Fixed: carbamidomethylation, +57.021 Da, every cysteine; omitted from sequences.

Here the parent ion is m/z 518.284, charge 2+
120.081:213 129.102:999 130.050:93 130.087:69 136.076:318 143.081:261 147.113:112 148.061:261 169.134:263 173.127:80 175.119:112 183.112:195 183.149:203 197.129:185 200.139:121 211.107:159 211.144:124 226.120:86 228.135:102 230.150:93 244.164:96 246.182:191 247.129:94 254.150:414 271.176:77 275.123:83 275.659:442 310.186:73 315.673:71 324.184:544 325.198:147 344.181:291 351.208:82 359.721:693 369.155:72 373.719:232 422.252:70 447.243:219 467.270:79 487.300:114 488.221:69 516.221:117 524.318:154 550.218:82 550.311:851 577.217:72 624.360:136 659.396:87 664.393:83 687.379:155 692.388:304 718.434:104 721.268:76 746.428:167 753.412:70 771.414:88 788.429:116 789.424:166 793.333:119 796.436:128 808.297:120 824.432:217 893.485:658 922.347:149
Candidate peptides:
- AAPARPQPVE (confident)
Chemical formula: C45H74N14O14 | Monoisotopic mass: 1034.5509 Da | Bond coverage: 6 of 9 | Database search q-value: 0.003 | Source protein: Ribonuclease E (rne, P21513) | Precursor neutral mass: 1034.553 Da
Annotated peaks:
y1-H2O: 130.050
b2: 143.081
y1: 148.061
y2: 247.129
PAR internal: 325.198
y3: 344.181
PARP internal: 422.252
y8++: 447.243
b5: 467.270
PARPQ internal: 550.311
a7: 664.393
b7: 692.388
b8-H2O: 771.414
b8: 789.424
y7: 796.436
y8: 893.485

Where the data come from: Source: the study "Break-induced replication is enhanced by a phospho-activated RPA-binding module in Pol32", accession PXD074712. Species in the dataset: Escherichia coli and Saccharomyces cerevisiae. Conditions of this sample: material: recombinant Trx-Pol32 RBM (aa 248-264) fusion protein expressed in E. coli; treatment: in vitro kinase reaction with TAP-tagged Cdc7. The proteins underwent trypsin digestion. Setup: Orbitrap Exploris 480, HCD.